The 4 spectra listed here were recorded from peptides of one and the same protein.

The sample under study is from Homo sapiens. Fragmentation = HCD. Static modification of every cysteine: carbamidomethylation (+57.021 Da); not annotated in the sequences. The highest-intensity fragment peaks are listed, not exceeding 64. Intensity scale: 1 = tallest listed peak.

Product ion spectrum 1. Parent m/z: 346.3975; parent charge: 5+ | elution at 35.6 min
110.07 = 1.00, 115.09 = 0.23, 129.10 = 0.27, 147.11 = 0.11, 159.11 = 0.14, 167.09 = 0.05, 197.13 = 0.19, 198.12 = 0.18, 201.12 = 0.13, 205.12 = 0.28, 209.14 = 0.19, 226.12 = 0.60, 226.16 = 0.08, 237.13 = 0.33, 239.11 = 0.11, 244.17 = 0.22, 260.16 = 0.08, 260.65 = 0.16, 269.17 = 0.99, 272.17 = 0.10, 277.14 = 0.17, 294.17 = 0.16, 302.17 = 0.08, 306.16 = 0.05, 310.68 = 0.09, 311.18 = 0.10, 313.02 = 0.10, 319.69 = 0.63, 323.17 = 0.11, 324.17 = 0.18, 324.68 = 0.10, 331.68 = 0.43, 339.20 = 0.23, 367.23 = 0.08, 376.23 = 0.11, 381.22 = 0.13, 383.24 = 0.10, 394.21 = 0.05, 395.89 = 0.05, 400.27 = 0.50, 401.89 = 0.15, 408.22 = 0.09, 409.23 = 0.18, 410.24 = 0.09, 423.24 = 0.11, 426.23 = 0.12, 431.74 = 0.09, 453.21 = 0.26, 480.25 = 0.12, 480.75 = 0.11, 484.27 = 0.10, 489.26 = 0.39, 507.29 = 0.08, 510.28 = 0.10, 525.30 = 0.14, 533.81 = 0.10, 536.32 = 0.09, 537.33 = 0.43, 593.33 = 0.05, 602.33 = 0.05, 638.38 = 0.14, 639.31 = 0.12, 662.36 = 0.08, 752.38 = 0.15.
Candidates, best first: {"PQLSVHVTDLTHRPK": 0.99}
Fragment assignments: 110.07 (imm. H); 129.10 (y1-H2O); 147.11 (y1); 198.12 (a2); 201.12 (internal LS); 209.14 (internal VH-CO); 226.12 (b2); 226.16 (y2-H2O); 237.13 (internal VH); 239.11 (internal TH); 244.17 (y2); 260.65 (y4-NH3++); 269.17 (y4++); 294.17 (internal HR); 306.16 (internal SVH-H2O); 310.68 (y5-H2O++); 311.18 (y5-NH3++); 319.69 (y5++); 323.17 (b6-NH3++); 324.17 (internal SVH); 331.68 (b6++); 339.20 (b3); 367.23 (y6-H2O++); 376.23 (y6++); 381.22 (b7++); 383.24 (y3-NH3); 400.27 (y3); 401.89 (y10+++); 408.22 (b4-H2O); 423.24 (internal SVHV); 426.23 (b4); 431.74 (b8++); 453.21 (internal HVTD); 480.25 (b9-H2O++); 480.75 (b9-NH3++); 484.27 (y8++); 489.26 (b9++); 507.29 (b5-H2O); 525.30 (b5); 533.81 (y9++); 537.33 (y4); 593.33 (y10-H2O++); 602.33 (y10++); 638.38 (y5); 662.36 (b6)

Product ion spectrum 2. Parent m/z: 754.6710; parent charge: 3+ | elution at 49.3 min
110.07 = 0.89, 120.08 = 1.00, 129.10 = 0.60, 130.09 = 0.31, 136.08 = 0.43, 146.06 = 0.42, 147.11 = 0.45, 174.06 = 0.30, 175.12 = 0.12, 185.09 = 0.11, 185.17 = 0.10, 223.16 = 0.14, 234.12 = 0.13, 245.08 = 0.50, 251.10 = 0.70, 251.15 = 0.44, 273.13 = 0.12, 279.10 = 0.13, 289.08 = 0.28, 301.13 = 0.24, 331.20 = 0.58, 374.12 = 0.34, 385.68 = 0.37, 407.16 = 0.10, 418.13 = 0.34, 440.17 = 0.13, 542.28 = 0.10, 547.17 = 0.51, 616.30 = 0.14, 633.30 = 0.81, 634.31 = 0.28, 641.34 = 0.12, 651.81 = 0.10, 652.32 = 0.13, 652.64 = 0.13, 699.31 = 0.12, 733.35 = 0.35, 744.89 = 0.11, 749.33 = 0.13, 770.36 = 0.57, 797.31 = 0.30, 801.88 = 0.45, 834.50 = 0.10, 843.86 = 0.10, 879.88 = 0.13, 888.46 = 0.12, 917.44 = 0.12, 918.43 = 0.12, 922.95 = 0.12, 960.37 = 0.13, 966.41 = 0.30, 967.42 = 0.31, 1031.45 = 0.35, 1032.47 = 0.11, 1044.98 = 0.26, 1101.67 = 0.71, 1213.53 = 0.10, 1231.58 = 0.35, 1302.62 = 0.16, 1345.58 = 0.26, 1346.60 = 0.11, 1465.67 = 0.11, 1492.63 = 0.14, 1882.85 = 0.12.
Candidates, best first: {"[Acetyl]-MDEELHYASLNFHGMNPSK": 0.99}
Fragment assignments: 110.07 (imm. H); 120.08 (imm. F); 129.10 (y1-H2O); 130.09 (y1-NH3); 136.08 (imm. Y); 146.06 (a1); 147.11 (y1); 174.06 (b1); 185.09 (internal PS); 223.16 (internal LH-CO); 245.08 (internal DE); 251.15 (internal LH); 273.13 (internal HY-CO); 289.08 (b2); 301.13 (internal HY); 331.20 (y3); 374.12 (internal DEE); 385.68 (y7++); 418.13 (b3); 440.17 (internal HGMN); 547.17 (b4); 616.30 (y11++); 633.30 (y6); 651.81 (y12++); 652.32 (y12++ isotope); 733.35 (y13++); 770.36 (y7); 797.31 (b6); 801.88 (y14++); 843.86 (b14++); 917.44 (y8); 922.95 (y16++); 960.37 (b7); 966.41 (b16++); 1044.98 (y18++); 1213.53 (b10-H2O); 1231.58 (y11); 1302.62 (y12); 1345.58 (b11); 1465.67 (y13); 1492.63 (b12)

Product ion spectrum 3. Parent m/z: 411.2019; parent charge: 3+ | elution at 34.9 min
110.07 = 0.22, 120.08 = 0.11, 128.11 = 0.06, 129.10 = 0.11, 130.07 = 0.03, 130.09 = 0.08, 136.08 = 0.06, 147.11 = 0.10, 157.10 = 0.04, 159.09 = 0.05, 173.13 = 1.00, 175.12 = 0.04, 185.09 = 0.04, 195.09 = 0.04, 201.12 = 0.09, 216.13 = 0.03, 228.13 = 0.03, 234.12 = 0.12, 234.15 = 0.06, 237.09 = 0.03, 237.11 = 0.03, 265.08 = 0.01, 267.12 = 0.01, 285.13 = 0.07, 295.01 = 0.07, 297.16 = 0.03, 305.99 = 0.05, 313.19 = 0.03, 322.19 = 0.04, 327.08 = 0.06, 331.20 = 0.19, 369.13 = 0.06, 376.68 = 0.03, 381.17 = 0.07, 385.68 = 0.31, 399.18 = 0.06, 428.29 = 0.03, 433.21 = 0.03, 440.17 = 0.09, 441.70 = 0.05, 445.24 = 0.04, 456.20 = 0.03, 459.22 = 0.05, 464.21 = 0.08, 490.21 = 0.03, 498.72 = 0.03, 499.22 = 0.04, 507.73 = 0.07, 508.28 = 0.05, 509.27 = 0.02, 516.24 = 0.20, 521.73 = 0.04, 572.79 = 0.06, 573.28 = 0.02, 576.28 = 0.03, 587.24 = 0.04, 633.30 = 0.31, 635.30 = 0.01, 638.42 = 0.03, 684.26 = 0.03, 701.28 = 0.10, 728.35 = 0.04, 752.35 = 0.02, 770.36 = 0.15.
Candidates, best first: {"SLNFHGMNPSK": 0.99}
Fragment assignments: 110.07 (imm. H); 120.08 (imm. F); 129.10 (y1-H2O); 130.09 (y1-NH3); 147.11 (y1); 157.10 (y3-H2O++); 173.13 (a2); 185.09 (internal PS); 195.09 (internal HG); 201.12 (b2); 216.13 (y2-H2O); 228.13 (internal LN); 234.15 (y2); 285.13 (internal FH); 297.16 (b3-H2O); 313.19 (y3-H2O); 331.20 (y3); 376.68 (y7-H2O++); 385.68 (y7++); 399.18 (internal NFH); 440.17 (internal HGMN); 445.24 (y4); 456.20 (internal NFHG); 459.22 (y8++); 507.73 (y9-NH3++); 516.24 (y9++); 572.79 (y10++); 576.28 (y5); 633.30 (y6); 752.35 (y7-H2O); 770.36 (y7)

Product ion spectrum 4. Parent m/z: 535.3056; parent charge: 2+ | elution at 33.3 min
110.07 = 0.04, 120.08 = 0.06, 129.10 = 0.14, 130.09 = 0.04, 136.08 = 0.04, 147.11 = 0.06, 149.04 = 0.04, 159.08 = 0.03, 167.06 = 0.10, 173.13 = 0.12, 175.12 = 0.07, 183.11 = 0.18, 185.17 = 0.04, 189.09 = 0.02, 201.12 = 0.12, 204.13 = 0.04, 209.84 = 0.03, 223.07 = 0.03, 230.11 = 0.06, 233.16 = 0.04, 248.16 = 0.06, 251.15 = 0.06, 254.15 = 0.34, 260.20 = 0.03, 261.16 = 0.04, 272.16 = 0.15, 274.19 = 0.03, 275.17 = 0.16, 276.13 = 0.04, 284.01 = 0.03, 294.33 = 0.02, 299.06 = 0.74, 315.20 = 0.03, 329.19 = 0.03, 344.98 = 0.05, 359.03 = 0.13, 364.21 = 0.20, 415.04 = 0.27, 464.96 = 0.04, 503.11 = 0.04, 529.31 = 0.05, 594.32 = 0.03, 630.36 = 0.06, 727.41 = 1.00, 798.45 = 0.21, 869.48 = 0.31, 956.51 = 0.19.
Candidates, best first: {"LSAAPTSLGPR": 0.99}
Fragment assignments: 159.08 (internal SA); 173.13 (a2); 175.12 (y1); 183.11 (b2-H2O); 189.09 (internal TS); 201.12 (b2); 230.11 (internal SAA); 254.15 (b3-H2O); 272.16 (b3); 329.19 (y3); 364.21 (y7++); 529.31 (y5); 630.36 (y6); 727.41 (y7); 798.45 (y8); 869.48 (y9); 956.51 (y10)

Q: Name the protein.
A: Myeloid cell surface antigen CD33 (CD33, P20138).

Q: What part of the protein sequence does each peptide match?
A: PQLSVHVTDLTHRPK (132-146), LSAAPTSLGPR (180-190), MDEELHYASLNFHGMNPSK (334-352), SLNFHGMNPSK (342-352).

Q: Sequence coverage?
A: The peptides cover 45 of the 364 residues, i.e. 12%.